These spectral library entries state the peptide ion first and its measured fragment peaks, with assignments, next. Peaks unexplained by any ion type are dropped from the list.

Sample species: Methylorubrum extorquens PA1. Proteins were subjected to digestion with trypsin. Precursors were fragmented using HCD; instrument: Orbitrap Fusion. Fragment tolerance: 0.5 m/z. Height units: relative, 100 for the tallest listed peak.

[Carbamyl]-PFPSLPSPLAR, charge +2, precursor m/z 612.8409
937.61/72 "y9"
840.57/17 "y8"
640.57/100 "y6"
469.40/49 "y9²⁺"
456.30/20 "y4"
377.43/24 "y7²⁺"
359.41/38 "y3"
288.21/71 "b2"
141.02/52 "b1"
120.10/24 "imm F"
113.15/16 "a1"
Posterior probability: 85%